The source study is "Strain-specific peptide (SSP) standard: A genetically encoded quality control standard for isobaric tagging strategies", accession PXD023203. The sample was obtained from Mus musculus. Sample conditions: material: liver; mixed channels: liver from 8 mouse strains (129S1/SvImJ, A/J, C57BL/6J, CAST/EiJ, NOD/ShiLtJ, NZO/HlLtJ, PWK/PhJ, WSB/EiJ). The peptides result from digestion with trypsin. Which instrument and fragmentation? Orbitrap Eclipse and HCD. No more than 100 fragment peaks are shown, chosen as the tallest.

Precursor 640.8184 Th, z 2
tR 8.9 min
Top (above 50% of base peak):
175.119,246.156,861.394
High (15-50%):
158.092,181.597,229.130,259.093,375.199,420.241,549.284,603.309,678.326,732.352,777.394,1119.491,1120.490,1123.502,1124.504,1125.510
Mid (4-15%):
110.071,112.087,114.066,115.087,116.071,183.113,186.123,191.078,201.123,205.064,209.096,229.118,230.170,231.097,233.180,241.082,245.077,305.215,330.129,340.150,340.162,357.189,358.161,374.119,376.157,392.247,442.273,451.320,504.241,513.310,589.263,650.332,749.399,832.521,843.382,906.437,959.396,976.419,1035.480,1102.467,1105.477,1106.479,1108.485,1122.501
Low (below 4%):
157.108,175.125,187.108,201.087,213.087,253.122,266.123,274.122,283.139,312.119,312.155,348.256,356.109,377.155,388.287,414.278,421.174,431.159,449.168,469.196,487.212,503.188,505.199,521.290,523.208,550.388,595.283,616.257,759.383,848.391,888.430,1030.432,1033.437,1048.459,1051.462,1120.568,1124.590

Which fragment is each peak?
175.12 (y1 +R), 246.16 (y2 +A), 375.20 (y3 +E), 504.24 (y4 +E), 603.31 (y5 +V), 732.35 (y6 +E), 861.39 (y7 +E), 420.24 (b1 +[+304.2071]-D), 549.28 (b2 +E), 678.33 (b3 +E), 777.39 (b4 +V), 906.44 (b5 +E), 1035.48 (b6 +E), 157.11 (y1-18), 158.09 (y1-17), 229.13 (y2-17), 357.19 (y3-18), 487.21 (y4-17), 843.38 (y7-18), 759.38 (b4-18), 888.43 (b5-18), 392.25 (a1), 521.29 (a2), 650.33 (a3), 749.40 (a4), 201.09 (int. EA), 201.12 (int. EV-28), 229.12 (int. EV), 231.10 (int. EE-28), 241.08 (int. EE-18), 259.09 (int. EE), 312.12 (int. EEA-18), 330.13 (int. EEA), 340.15 (int. EEV-18), 358.16 (int. EEV), 112.09 (imm. R-17), 305.22 (tag ion)

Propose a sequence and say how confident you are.
[+304.2071]-DEEVEEAR (very high, 99%)